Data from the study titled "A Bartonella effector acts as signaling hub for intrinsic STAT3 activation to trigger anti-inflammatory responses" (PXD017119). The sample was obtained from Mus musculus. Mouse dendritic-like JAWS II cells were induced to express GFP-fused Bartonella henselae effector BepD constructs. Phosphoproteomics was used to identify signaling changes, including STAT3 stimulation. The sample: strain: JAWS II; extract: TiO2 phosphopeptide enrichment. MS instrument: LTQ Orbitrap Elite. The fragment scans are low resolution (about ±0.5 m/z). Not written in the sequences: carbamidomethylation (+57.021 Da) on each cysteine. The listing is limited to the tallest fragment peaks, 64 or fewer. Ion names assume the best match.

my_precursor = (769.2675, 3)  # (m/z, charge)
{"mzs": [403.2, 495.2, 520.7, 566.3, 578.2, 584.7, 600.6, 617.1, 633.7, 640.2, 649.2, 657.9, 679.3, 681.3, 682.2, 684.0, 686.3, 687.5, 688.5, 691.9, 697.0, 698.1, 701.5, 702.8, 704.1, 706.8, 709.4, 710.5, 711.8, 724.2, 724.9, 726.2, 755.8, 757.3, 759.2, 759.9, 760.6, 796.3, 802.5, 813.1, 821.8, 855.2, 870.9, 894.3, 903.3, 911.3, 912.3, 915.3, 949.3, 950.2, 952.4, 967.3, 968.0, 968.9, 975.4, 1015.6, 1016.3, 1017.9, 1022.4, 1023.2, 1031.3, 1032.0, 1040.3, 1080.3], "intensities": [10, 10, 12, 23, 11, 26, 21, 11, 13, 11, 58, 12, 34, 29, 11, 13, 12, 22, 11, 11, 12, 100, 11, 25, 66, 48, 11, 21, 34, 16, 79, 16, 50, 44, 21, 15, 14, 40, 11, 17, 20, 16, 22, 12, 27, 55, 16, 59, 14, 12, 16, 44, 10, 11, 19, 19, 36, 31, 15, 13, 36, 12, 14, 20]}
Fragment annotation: y3 403.2, y4 566.3, y9++ 578.2, b10-H3PO4++ 584.7, b10++ or y10-H2O++ 633.7, b11-H3PO4++ 649.2, y5 681.3, y5 isotope 682.2, b11++ 698.1, b12-H3PO4++ 706.8, b6 or y11++ 726.2, b12++ 755.8, b7-H3PO4 757.3, y6 796.3, b14-H3PO4++ 821.8, b7 855.2, b14++ 870.9, y7-NH3 894.3, b15-H3PO4++ 903.3, y7 911.3, y7 isotope 912.3, y15++ 949.3, b15++ 952.4, b16-H3PO4++ 967.3, b16++ 1016.3, b8 or y8-H2O 1022.4, b17-H3PO4++ 1031.3, y8 1040.3, b17++ or y17-H2O++ 1080.3
Proposed peptides:
  KS[+79.9663]LDSDES[+79.9663]EDEDDDYQQK: 50%
  KSLDS[+79.9663]DES[+79.9663]EDEDDDYQQK: 35%
  KS[+79.9663]LDS[+79.9663]DESEDEDDDYQQK: 10%
Protein match: 28 kDa heat- and acid-stable phosphoprotein (Pdap1, Q3UHX2); Position in protein: 56-73; Taxon: Mus musculus